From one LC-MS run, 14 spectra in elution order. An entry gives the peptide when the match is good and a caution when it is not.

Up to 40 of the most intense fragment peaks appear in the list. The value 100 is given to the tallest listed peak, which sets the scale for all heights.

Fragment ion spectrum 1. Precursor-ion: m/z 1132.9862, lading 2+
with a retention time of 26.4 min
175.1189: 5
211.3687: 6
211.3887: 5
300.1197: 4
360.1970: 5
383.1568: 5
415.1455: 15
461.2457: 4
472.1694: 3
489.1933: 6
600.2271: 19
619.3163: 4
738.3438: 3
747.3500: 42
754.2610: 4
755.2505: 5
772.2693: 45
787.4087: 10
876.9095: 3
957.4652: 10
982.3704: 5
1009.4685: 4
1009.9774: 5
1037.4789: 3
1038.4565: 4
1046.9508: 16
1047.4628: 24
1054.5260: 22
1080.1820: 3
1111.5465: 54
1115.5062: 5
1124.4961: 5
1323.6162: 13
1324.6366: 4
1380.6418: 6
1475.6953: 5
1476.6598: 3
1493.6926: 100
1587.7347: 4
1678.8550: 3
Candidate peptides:
1. GDP[Oxidation]GEDGQP[Oxidation]GPDGPP[Oxidation]GPAGTTGQR - 70%
Peak identities: 175.1189 y1 | 360.1970 y3 | 461.2457 y4 | 619.3163 y6 | 787.4087 y8 | 957.4652 y10 | 1054.5260 y11 | 1111.5465 y12 | 1323.6162 y14 | 1380.6418 y15 | 1493.6926 y16 | 747.3500 y16^2 | 1046.9508 y22^2 | 472.1694 b5 | 772.2693 b8 | 1475.6953 y16-H2O | 1476.6598 y16-NH3 | 738.3438 y16-H2O^2 | 1038.4565 y22-NH3^2 | 754.2610 b8-H2O | 755.2505 b8-NH3 | 300.1197 internal-P[Oxidation]GE | 383.1568 internal-P[Oxidation]GPD | 415.1455 internal-DP[Oxidation]GE | 600.2271 internal-P[Oxidation]GEDGQ

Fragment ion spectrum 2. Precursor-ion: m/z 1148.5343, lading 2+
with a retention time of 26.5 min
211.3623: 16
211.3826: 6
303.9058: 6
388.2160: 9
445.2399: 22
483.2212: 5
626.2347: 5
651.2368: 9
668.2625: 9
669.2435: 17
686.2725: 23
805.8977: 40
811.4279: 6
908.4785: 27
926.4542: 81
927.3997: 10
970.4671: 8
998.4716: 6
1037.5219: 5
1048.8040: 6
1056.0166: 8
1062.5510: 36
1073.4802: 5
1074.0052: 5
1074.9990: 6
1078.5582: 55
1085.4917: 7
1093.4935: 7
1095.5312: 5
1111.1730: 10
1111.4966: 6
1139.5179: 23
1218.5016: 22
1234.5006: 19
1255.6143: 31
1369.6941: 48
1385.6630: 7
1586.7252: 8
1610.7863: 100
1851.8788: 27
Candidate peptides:
1. GENGSP[Oxidation]GAP[Oxidation]GAP[Oxidation]GHPGPP[Oxidation]GPVGPSGK - 30%
2. GENGSP[Oxidation]GAP[Oxidation]GAPGHP[Oxidation]GPP[Oxidation]GPVGPSGK - 5%
Same sequence; the site is what is uncertain.
Peak identities for the first candidate: 388.2160 y4 | 445.2399 y5 | 811.4279 y9 | 908.4785 y10 | 1062.5510 y12 | 1369.6941 y15 | 1610.7863 y18 | 805.8977 y18^2 | 1851.8788 y21 | 926.4542 y21^2 | 998.4716 y23^2 | 686.2725 b8 | 1234.5006 b14 | 1111.4966 y25-NH3^2 | 668.2625 b8-H2O | 669.2435 b8-NH3 | 1139.5179 prec-H2O^2 | 483.2212 internal-P[Oxidation]GAP[Oxidation]GA

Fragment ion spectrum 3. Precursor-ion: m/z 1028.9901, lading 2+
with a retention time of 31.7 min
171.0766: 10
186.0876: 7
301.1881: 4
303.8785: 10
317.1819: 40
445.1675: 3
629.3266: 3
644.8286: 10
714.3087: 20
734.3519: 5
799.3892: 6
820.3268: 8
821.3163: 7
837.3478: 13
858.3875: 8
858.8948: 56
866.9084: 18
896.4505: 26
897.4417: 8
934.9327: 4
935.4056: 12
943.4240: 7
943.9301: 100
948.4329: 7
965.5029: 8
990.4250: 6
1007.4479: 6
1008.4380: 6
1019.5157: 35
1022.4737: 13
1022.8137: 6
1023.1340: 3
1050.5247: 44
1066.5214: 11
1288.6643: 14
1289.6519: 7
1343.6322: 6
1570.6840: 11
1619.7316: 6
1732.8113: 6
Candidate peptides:
1. GLP[Oxidation]GPP[Oxidation]GNNGNPGPP[Oxidation]GPSGAP[Oxidation]GK - 35%
2. GLPGP[Oxidation]P[Oxidation]GNNGNPGPP[Oxidation]GPSGAP[Oxidation]GK - 5%
Same sequence; the site is what is uncertain.
Peak identities for the first candidate: 317.1819 y3 | 629.3266 y7 | 799.3892 y9 | 896.4505 y10 | 1050.5247 y12 | 1619.7316 y18 | 858.8948 y19^2 | 943.9301 y21^2 | 1007.4479 b11 | 934.9327 y21-H2O^2 | 990.4250 b11-NH3 | 171.0766 internal-P[Oxidation]G

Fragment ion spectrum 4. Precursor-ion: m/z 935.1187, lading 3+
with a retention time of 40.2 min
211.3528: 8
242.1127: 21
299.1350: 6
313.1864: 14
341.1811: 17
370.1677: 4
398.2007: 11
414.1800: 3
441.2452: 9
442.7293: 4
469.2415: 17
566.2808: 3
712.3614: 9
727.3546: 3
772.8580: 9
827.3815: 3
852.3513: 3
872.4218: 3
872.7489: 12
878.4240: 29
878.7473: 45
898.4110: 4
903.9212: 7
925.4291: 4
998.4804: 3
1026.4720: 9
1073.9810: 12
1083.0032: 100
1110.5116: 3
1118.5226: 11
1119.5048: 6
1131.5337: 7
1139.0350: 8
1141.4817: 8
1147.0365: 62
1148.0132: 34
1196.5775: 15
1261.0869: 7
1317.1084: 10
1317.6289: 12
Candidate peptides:
1. GIP[Oxidation]GAVGAP[Oxidation]GP[Oxidation]AGASGDRGEAGAAGPSGP[Oxidation]AGPR - 10%
2. GIP[Oxidation]GAVGAP[Oxidation]GP[Oxidation]AGASGDRGEAGAAGPSGPAGP[Oxidation]R - 10%
3. GIP[Oxidation]GAVGAP[Oxidation]GP[Oxidation]AGASGDRGEAGAAGP[Oxidation]SGPAGPR - 10%
Same sequence; the site is what is uncertain.
Peak identities for the first candidate: 712.3614 y16^2 | 1026.4720 y24^2 | 1083.0032 y25^2 | 1118.5226 y26^2 | 1147.0365 y27^2 | 1196.5775 y28^2 | 1317.1084 y31^2 | 341.1811 b4 | 1073.9810 y25-H2O^2 | 313.1864 a4 | 242.1127 internal-P[Oxidation]GA | 299.1350 internal-GAP[Oxidation]G | 398.2007 internal-P[Oxidation]GAVG | 469.2415 internal-P[Oxidation]GAVGA

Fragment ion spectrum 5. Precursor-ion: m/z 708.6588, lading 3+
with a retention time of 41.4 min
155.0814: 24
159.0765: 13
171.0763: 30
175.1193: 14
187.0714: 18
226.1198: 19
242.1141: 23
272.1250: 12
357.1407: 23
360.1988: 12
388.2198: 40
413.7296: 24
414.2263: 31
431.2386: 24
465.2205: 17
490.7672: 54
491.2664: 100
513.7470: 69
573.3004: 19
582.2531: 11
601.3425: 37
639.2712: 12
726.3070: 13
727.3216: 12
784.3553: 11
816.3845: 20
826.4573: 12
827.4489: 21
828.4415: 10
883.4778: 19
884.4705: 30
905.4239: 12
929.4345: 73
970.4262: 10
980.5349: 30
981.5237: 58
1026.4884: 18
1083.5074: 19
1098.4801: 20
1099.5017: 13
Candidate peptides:
1. GEAGPP[Oxidation]GP[Oxidation]AGFAGPP[Oxidation]GADGQP[Oxidation]GAK - 35%
Peak identities: 388.2198 y4 | 573.3004 y6 | 816.3845 y9 | 929.4345 y10 | 465.2205 y10^2 | 1026.4884 y11 | 513.7470 y11^2 | 1083.5074 y12 | 905.4239 y20^2 | 187.0714 b2 | 582.2531 b7 | 970.4262 b11 | 1098.4801 b13 | 159.0765 a2 | 226.1198 internal-AGP | 242.1141 internal-GP[Oxidation]A | 357.1407 internal-P[Oxidation]GAD

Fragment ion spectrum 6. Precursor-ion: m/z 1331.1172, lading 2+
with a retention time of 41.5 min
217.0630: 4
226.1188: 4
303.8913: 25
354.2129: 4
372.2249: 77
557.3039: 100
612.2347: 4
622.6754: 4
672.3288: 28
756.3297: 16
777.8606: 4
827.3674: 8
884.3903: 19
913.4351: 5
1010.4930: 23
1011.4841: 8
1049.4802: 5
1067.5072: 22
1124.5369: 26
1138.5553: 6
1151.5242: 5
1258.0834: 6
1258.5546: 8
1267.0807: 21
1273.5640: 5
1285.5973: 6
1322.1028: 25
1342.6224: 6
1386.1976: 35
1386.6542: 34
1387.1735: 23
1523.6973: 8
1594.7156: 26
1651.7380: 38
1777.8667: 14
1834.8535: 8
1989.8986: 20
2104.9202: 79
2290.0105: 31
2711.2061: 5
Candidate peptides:
1. GAP[Oxidation]GDRGEAGPP[Oxidation]GPAGFAGPP[Oxidation]GADGQPGAK - 70%
Peak identities: 372.2249 y4 | 557.3039 y6 | 672.3288 y7 | 913.4351 y10 | 1010.4930 y11 | 1067.5072 y12 | 1138.5553 y13 | 1285.5973 y14 | 1342.6224 y15 | 1777.8667 y20 | 1834.8535 y21 | 1124.5369 y25^2 | 1267.0807 y28^2 | 756.3297 b8 | 827.3674 b9 | 884.3903 b10 | 1151.5242 b13 | 1523.6973 b17 | 1594.7156 b18 | 1651.7380 b19 | 1989.8986 b23 | 2104.9202 b24 | 2290.0105 b26 | 1258.0834 b29^2 | 354.2129 y4-H2O | 1049.4802 y12-H2O | 1258.5546 y28-NH3^2 | 1322.1028 prec-H2O^2 | 226.1188 internal-QP

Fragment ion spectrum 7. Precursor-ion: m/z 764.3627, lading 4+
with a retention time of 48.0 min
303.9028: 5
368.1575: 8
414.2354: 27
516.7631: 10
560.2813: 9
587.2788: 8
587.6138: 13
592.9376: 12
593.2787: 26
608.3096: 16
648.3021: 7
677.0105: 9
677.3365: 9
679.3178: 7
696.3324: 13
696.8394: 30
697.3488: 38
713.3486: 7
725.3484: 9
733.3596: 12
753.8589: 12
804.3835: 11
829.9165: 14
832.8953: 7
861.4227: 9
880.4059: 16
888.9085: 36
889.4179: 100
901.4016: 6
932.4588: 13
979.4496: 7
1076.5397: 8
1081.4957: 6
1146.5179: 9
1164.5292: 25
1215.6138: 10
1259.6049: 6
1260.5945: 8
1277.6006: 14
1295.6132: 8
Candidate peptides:
1. GDSGPP[Oxidation]GPQGLQGIP[Oxidation]GTGGPP[Oxidation]GENGKPGEP[Oxidation]GPK - 30%
Peak identities: 414.2354 y4 | 697.3488 y7 | 1295.6132 y13 | 648.3021 y13^2 | 696.8394 y14^2 | 725.3484 y15^2 | 753.8589 y16^2 | 804.3835 y17^2 | 832.8953 y18^2 | 889.4179 y19^2 | 593.2787 y19^3 | 932.4588 y30^3 | 979.4496 b11 | 1164.5292 b13 | 1277.6006 b14 | 880.4059 y19-H2O^2 | 1146.5179 b13-H2O | 1259.6049 b14-H2O | 1260.5945 b14-NH3

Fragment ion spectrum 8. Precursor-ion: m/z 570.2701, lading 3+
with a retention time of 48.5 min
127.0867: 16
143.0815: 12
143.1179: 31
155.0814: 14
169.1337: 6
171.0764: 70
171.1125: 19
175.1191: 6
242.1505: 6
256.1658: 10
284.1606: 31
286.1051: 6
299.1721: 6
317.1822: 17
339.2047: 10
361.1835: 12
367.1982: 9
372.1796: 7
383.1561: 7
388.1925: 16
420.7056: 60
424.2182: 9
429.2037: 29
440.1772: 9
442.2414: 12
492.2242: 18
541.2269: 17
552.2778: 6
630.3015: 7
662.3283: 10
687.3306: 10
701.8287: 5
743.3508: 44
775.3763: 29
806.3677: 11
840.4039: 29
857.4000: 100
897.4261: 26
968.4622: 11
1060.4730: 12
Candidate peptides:
1. GAP[Oxidation]GPVGPP[Oxidation]GDP[Oxidation]GLMGER - 35%
Peak identities: 175.1191 y1 | 361.1835 y3 | 492.2242 y4 | 662.3283 y6 | 775.3763 y7 | 388.1925 y7^2 | 1060.4730 y10 | 552.2778 b7

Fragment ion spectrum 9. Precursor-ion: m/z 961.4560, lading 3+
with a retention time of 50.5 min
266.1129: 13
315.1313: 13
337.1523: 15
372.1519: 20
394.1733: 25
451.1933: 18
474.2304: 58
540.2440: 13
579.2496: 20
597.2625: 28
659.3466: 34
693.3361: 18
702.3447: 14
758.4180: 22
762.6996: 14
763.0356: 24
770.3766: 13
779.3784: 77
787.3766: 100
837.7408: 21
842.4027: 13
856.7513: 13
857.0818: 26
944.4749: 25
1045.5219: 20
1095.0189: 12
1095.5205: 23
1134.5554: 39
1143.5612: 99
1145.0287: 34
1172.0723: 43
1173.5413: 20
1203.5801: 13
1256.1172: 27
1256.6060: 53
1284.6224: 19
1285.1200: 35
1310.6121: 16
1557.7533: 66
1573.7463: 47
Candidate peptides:
1. GEQGPAGPP[Oxidation]GFQGLP[Oxidation]GP[Oxidation]SGTTGEVGKP[Oxidation]GER - 40%
Peak identities: 474.2304 y4 | 659.3466 y6 | 758.4180 y7 | 944.4749 y9 | 1045.5219 y10 | 1203.5801 y12 | 702.3447 y14^2 | 1573.7463 y16 | 787.3766 y16^2 | 1095.0189 y22^2 | 1143.5612 y23^2 | 1172.0723 y24^2 | 1256.1172 y26^2 | 1284.6224 y27^2 | 856.7513 y27^3 | 315.1313 b3 | 372.1519 b4 | 540.2440 b6 | 597.2625 b7 | 693.3361 y14-H2O^2 | 1134.5554 y23-H2O^2 | 451.1933 b5-H2O | 579.2496 b7-H2O | 857.0818 y27^3 13C | 1095.5205 y22^2 13C | 1285.1200 y27^2 13C

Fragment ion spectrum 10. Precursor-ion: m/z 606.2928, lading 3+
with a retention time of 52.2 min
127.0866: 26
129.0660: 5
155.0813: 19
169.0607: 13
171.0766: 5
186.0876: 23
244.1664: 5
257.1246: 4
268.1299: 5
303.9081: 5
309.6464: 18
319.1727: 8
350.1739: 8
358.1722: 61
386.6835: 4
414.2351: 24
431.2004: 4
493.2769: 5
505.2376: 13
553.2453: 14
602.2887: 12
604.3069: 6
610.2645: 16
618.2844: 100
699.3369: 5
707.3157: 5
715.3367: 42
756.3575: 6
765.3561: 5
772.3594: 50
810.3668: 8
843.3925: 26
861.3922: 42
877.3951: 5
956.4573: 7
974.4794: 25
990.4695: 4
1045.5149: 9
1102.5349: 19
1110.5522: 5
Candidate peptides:
1. GPP[Oxidation]GPMGPPGLAGPP[Oxidation]GESGR - 70%
Peak identities: 319.1727 y3 | 505.2376 y5 | 618.2844 y6 | 309.6464 y6^2 | 715.3367 y7 | 358.1722 y7^2 | 772.3594 y8 | 386.6835 y8^2 | 843.3925 y9 | 1110.5522 y12 | 604.3069 y13^2 | 155.0813 b2 | 268.1299 b3 | 553.2453 b6 | 610.2645 b7 | 707.3157 b8 | 861.3922 b10 | 974.4794 b11 | 1045.5149 b12 | 1102.5349 b13 | 956.4573 b11-H2O | 127.0866 a2 | 129.0660 internal-AG | 171.0766 internal-P[Oxidation]G | 493.2769 internal-PPGLAG

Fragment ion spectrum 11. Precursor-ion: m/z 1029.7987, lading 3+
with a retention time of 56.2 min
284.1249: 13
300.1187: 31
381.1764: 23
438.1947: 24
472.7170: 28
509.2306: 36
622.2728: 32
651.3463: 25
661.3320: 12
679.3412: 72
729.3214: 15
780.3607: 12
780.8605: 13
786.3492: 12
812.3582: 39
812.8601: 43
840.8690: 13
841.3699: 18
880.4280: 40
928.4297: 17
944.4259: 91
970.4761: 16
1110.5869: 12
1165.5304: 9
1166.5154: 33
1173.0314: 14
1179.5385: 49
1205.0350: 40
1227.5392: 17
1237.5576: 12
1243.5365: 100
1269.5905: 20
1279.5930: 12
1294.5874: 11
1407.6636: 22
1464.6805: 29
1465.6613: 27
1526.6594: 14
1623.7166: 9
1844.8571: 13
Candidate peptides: no reliable match

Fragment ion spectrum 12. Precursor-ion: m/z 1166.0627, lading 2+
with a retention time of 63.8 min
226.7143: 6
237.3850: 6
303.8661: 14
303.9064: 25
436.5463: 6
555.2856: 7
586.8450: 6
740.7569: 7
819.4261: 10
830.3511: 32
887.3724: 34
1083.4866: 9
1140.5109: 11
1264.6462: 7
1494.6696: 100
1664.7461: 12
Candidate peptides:
1. DGLQGPVGLP[Oxidation]GP[Oxidation]AGPVGPP[Oxidation]GEDGDK - 35%
Peak identities: 830.3511 y8 | 887.3724 y9 | 1083.4866 y11 | 1140.5109 y12 | 1494.6696 y16 | 819.4261 b9-H2O

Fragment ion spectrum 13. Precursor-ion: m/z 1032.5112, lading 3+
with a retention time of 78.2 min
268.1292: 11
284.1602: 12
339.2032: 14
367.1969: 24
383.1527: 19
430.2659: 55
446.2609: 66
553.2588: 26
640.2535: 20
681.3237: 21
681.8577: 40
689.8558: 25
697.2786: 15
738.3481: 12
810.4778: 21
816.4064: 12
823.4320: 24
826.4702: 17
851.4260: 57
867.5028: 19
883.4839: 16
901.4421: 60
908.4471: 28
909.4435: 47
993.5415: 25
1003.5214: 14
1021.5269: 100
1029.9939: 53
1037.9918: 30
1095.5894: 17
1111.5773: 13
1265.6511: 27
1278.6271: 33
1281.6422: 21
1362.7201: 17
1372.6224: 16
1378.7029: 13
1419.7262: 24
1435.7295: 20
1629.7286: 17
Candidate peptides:
1. GIP[Oxidation]GPVGEQGLP[Oxidation]GSP[Oxidation]GPDGP[Oxidation]P[Oxidation]GPMGPP[Oxidation]GLP[Oxidation]GLK - 20%
2. GIP[Oxidation]GPVGEQGLP[Oxidation]GSP[Oxidation]GPDGPP[Oxidation]GPM[Oxidation]GPP[Oxidation]GLP[Oxidation]GLK - 15%
Same sequence; the site is what is uncertain.
Peak identities for the first candidate: 430.2659 y4 | 810.4778 y8 | 867.5028 y9 | 1095.5894 y11 | 1265.6511 y13 | 1378.7029 y14 | 689.8558 y14^2 | 1435.7295 y15 | 909.4435 y19^2 | 1037.9918 y22^2 | 284.1602 b3 | 851.4260 b9 | 908.4471 b10 | 1021.5269 b11 | 1278.6271 b14 | 1003.5214 b11-H2O | 823.4320 a9 | 993.5415 a11 | 268.1292 internal-P[Oxidation]GP | 367.1969 internal-P[Oxidation]GPV | 553.2588 internal-P[Oxidation]GPVGE

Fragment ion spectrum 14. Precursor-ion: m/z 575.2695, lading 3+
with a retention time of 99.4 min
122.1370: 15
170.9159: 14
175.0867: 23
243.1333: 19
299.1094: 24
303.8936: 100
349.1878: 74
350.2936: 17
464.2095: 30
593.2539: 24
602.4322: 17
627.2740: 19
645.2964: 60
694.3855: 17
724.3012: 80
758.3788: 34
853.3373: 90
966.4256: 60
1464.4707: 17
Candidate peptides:
1. M[Oxidation]GPTELLIEMEDW[Oxidation]K - 60%
2. MGP[Oxidation]TELLIEMEDW[Oxidation]K - 15%
Same sequence; the site is what is uncertain.
Peak identities for the first candidate: 349.1878 y2 | 464.2095 y3 | 593.2539 y4 | 724.3012 y5 | 853.3373 y6 | 966.4256 y7 | 645.2964 b6 | 758.3788 b7 | 627.2740 b6-H2O | 243.1333 internal-EL

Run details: The analysed material came from Mus musculus. Enzymatic digestion was performed using trypsin. Fragmentation was carried out by HCD, with Q Exactive HF as the instrument.